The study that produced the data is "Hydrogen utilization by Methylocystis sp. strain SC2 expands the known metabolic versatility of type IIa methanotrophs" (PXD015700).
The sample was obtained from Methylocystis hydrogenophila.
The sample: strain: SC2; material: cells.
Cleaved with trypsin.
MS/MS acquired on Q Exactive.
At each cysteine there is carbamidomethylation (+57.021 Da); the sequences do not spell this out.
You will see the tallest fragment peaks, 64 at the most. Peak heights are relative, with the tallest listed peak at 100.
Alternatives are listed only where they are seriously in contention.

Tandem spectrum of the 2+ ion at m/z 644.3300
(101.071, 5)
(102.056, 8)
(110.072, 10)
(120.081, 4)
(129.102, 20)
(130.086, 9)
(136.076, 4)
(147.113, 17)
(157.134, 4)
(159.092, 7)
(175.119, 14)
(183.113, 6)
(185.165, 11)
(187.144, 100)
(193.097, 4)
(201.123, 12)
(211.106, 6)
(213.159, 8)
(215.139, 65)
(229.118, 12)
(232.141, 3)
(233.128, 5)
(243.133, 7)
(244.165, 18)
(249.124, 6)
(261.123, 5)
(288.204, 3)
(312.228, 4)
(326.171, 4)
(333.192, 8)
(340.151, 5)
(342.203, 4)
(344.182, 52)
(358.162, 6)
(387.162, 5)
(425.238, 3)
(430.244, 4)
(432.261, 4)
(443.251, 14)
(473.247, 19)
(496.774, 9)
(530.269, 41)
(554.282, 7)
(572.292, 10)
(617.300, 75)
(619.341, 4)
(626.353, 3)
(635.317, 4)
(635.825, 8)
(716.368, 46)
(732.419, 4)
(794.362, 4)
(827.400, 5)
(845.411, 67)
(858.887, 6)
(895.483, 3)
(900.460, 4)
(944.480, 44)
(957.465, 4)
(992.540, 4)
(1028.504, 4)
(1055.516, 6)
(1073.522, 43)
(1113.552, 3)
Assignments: 187.144 = a2 | 617.300 = y7 | 845.411 = y9 | 215.139 = b2 | 344.182 = b3 | 716.368 = y8 | 944.480 = y10 | 1073.522 = y11 | 530.269 = y6 | 473.247 = y5 | 175.119 = y1 | 443.251 = b4 | 201.123 = internal-EV-CO | 229.118 = internal-EV | 572.292 = b5 | 102.056 = immonium E | 243.133 = internal-LE | 554.282 = b5-H2O | 211.106 = internal-EV-H2O | 358.162 = internal-EVE | 1055.516 = y11-H2O | 340.151 = internal-EVE-H2O | 827.400 = y9-H2O | 326.171 = b3-H2O | 342.203 = internal-LEV | 425.238 = b4-H2O | 1113.552 = b12 | 232.141 = y2
Sequence: TLEVEVSGPGSGR
Est. probability: 0.99
Mods: none
Calculated mass: 1286.6466 Da
Precursor mass error: -0.9 ppm
Intensity explained: 75%
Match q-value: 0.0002